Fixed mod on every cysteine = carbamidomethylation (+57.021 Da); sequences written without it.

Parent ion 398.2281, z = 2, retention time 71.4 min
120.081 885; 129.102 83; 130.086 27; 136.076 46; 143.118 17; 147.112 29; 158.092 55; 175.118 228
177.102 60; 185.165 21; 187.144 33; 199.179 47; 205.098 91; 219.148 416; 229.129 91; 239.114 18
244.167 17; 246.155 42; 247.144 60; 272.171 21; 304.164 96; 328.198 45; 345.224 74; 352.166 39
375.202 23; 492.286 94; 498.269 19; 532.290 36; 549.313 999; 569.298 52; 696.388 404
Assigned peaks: y1 +R = 175.118; y2 +A = 246.155; y3 +V = 345.224; y4 +F = 492.286; y5 +G = 549.313; y6 +F = 696.388; b2 +VF = 247.144; b3 +G = 304.164; y1-17 = 158.092; y2-17 = 229.129; y3-17 = 328.198; b5-18 = 532.290; a2 = 219.148; FG-28 internal = 177.102; FG internal = 205.098; FGF internal = 352.166; GFVA internal = 375.202; immonium F = 120.081
Proposed sequence: VFGFVAR
Match confidence: 99%
Mods: none; Monoisotopic mass: 794.4439 Da; Precursor mass error: -2.8 ppm; Matched intensity: 90%; Bond coverage: 6 of 6; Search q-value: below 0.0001; Protein: Tensin 3 (Tns3, A0A8I6A502); Organism: Rattus norvegicus; Precursor neutral mass: 794.442 Da; Order not fixed by the main ion series: none

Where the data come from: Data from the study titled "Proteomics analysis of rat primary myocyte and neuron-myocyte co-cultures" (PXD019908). Organism of origin: Rattus norvegicus. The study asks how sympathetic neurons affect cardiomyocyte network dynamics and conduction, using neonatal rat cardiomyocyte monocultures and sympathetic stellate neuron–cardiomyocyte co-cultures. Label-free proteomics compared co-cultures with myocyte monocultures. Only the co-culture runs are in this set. Digestion protease: trypsin. Tandem mass spectra were obtained on Q Exactive.